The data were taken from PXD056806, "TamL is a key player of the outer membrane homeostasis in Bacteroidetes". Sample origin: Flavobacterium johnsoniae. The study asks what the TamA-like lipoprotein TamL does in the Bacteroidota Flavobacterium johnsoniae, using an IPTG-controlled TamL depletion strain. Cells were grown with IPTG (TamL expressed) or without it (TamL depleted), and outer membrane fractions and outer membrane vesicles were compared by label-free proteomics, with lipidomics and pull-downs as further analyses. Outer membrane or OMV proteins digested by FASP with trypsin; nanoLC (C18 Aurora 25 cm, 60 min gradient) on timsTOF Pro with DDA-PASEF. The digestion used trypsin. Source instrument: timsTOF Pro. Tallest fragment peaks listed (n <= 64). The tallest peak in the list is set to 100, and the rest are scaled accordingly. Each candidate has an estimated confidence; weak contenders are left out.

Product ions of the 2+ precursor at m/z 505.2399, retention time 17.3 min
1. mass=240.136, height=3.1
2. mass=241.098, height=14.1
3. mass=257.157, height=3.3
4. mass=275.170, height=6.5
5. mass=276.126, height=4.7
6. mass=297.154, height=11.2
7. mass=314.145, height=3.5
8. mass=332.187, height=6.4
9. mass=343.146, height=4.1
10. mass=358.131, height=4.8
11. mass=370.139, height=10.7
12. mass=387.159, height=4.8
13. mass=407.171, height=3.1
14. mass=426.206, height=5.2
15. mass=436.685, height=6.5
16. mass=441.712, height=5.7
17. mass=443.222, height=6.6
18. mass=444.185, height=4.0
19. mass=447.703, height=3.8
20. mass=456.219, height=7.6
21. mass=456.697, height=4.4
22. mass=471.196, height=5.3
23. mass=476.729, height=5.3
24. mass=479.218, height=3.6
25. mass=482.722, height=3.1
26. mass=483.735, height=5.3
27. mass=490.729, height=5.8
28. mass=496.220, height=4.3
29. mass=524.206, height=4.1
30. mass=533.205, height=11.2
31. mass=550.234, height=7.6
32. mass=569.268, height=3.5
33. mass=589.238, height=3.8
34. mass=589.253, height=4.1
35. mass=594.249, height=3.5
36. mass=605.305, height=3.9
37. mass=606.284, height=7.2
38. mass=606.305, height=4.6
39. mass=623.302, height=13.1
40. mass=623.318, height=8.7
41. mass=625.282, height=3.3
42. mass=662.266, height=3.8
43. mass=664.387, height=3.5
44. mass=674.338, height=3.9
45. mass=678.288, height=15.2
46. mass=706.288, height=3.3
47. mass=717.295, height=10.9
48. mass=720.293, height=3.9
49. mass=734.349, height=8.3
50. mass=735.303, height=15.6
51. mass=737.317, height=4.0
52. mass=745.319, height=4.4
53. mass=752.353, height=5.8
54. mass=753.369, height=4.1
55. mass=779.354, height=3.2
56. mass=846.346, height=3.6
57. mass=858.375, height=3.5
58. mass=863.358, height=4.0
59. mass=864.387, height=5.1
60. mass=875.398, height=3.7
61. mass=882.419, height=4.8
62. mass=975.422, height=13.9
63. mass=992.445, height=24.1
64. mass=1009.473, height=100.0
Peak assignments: {"y2": 275.17, "y3": 332.19, "y5": 623.32, "y6": 734.35, "y8(2+)": 476.73, "b4": 387.16, "b5": 550.23, "b6": 678.29, "b7": 735.30, "b8": 863.36, "y2-H2O": 257.16, "y4-NH3": 443.22, "y5-NH3": 606.28, "y7-NH3": 864.39, "b7-H2O": 717.30, "b8-NH3": 846.35, "precursor": 1009.47, "internal-QGQ": 314.15}
Candidate: GAFE(-h2o)YQGQK, 60%